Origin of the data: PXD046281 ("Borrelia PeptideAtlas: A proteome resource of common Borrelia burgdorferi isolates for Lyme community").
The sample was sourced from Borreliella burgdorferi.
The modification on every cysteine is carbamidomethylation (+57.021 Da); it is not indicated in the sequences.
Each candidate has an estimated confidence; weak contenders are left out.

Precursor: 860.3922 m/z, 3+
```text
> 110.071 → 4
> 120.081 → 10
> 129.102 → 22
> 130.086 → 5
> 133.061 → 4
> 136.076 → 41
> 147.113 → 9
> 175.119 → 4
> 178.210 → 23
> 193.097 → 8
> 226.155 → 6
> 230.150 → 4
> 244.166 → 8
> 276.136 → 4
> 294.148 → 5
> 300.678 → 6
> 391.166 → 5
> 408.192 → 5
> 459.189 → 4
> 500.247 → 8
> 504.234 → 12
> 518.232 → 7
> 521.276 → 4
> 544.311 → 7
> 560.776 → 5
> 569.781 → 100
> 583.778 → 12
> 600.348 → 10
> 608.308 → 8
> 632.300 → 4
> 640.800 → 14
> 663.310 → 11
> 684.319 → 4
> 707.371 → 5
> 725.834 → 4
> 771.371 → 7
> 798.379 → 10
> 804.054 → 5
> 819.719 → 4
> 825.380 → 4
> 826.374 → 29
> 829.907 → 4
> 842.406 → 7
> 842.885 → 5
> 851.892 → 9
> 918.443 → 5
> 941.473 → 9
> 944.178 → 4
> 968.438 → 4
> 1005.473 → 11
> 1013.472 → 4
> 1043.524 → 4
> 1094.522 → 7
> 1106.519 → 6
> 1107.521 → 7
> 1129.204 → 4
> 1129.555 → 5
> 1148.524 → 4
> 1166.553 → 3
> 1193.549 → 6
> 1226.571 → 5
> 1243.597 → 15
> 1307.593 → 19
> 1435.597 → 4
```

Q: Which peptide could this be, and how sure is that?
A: (ac)-LRDDYYSM(ox)GINSTSFYSLNM(ox)K
Probability: 90%
Other contenders: none in contention

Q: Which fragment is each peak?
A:
ion	m/z
y1	147.113
y2	294.148
y3	408.192
y4	521.276
y5	608.308
y6	771.371
y7	918.443
y8	1005.473
y9	1106.519
y10	1193.549
y11	1307.593
y1-H2O	129.102
y1-NH3	130.086
y2-CH4SO	230.150
y2-H2O	276.136
y3-NH3	391.166
y5-CH4SO	544.311
y6-CH4SO	707.371
y8-CH4SO	941.473
y10-CH4SO	1129.555
y11-CH4SO	1243.597
F immonium	120.081
Y immonium	136.076
y9 13C	1107.521

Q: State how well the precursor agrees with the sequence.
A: The computed m/z is 860.3858; the error is therefore +7.4 ppm.